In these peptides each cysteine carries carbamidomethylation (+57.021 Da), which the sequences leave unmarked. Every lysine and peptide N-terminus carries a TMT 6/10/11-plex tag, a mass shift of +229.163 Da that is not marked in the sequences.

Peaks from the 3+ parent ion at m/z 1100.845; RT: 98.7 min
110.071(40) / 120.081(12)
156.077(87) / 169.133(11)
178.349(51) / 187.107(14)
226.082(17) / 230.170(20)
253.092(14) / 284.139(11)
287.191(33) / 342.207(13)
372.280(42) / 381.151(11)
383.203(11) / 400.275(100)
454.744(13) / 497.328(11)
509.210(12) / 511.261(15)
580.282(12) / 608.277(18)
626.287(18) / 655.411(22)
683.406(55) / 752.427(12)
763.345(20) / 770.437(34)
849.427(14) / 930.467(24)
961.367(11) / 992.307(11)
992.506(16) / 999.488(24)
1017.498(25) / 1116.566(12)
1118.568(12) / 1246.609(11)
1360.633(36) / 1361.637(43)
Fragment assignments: 400.275 (b2); 156.077 (y1); 683.406 (b4); 1361.637 (b10 isotope); 372.280 (a2); 110.071 (immonium H); 1360.633 (b10); 770.437 (b5); 287.191 (b1); 1017.498 (b7); 930.467 (b6); 999.488 (b7-H2O); 655.411 (a4); 763.345 (y8); 230.170 (intact tag); 608.277 (y7-H2O); 626.287 (y7); 511.261 (y6); 187.107 (int SV); 253.092 (int HD); 752.427 (b5-H2O); 120.081 (immonium F); 1116.566 (b8); 497.328 (b3); 284.139 (int PW); 383.203 (y4); 381.151 (int HDGA)
First choice: GLPWSCSVEDVQNFLSDCTIHDGAAGVH (near certain, 99%)
Elemental formula: C139[13C]4H215N38[15N]O47S2
Explained intensity: 79%
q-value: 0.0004
From protein: Heterogeneous nuclear ribonucleoprotein F (HNRNPF, P52597)
Position in protein: 17-44
Neutral mass: 3299.513 Da
Cleavage: one end was not made by the enzyme

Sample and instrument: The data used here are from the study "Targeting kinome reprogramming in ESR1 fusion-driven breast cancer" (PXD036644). Species in the dataset: Homo sapiens and Mus musculus. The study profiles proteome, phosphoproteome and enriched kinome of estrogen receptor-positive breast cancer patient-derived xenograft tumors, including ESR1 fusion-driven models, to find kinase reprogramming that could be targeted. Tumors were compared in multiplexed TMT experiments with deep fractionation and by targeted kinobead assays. The sample: material: patient-derived xenograft tumor; clinical group: ER-positive breast cancer; fraction: 04. The digesting enzyme was trypsin. Note that the data were acquired on LTQ Orbitrap with HCD fragmentation.